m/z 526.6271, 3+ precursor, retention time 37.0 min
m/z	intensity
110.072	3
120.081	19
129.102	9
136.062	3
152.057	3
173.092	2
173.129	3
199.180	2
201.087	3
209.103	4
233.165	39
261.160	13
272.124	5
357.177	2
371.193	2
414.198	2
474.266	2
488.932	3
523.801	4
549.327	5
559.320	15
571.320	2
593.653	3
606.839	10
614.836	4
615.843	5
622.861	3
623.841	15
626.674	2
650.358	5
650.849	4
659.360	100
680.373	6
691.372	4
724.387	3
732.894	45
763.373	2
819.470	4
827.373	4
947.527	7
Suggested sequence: LFAEAVQKSRKVDS 99%
Modified residues: none
Chemical formula: C69H116N20O22
Calculated mass: 1576.8573 Da
Precursor mass error: +1.4 ppm
Intensity explained: 80%
Backbone bonds with an ion: 8 of 13
Protein: Carbamoyl-phosphate synthase [ammonia], mitochondrial (CPS1, P31327)
Location: 1472-1485
Fragment ions: 691.372 (y6), 819.470 (y7), 947.527 (y8), 474.266 (y8++), 523.801 (y9++), 559.320 (y10++), 623.841 (y11++), 659.360 (y12++), 732.894 (y13++), 488.932 (y13+++), 261.160 (b2), 614.836 (y11-H2O++), 650.358 (y12-H2O++), 650.849 (y12-NH3++), 724.387 (y13-NH3++), 233.165 (a2), 173.092 (int. AE-CO), 201.087 (int. AE), 272.124 (int. AEA), 371.193 (int. AEAV), 120.081 (imm(F))

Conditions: The sample comes from Homo sapiens. Recorded for this sample: extract: HLA-I bound peptides (immunoprecipitation). Digestion protocol: none (no protease). Instrument used: Orbitrap Fusion Lumos. Fragmentation used: HCD.